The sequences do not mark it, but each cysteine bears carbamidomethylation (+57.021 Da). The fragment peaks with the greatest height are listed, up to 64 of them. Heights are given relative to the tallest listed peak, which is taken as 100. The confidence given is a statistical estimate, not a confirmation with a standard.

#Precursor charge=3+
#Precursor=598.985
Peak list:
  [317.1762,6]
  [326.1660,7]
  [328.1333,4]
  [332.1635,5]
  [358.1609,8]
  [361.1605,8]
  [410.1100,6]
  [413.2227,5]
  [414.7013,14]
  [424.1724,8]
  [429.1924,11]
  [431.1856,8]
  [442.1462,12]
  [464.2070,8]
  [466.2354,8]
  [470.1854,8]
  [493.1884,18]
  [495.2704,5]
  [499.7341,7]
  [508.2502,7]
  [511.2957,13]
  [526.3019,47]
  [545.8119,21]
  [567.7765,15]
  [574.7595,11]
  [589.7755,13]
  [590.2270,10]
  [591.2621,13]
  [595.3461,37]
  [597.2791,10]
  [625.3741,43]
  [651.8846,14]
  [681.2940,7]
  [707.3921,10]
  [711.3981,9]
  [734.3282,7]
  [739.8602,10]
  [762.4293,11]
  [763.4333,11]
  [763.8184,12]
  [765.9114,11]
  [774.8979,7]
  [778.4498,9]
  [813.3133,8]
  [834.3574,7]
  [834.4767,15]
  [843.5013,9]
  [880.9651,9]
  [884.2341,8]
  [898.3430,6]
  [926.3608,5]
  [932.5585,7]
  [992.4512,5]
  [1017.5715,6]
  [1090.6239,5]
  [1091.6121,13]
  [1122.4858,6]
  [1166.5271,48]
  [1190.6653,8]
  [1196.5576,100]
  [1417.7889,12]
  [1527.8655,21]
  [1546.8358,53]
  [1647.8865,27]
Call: FTEDLVASVAHVLTHR
Chance of being right: 99%
Formula: C80H127N23O24
Calculated monoisotopic mass: 1793.9424 Da
Protein: MTOR-associated protein MEAK7 (Meak7, Q8K0P3)
Location: 127-142
Residues whose order the peaks leave open: A7-S8, V9-A10, T14-R16
Fragment ions:
EDL internal: 358.1609
y3: 413.2227
b4: 493.1884
y4: 526.3019
y10 2+: 545.8119
y11 2+: 595.3461
y5: 625.3741
y12 2+: 651.8846
y6: 762.4293
y8: 932.5585
y10: 1090.6239
y13: 1417.7889
y14: 1546.8358
y15: 1647.8865

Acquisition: Sample organism: Mus musculus. Protein cleavage by trypsin. Analysis was carried out on timsTOF Pro. Note that fragments of known charge are reported as if singly charged.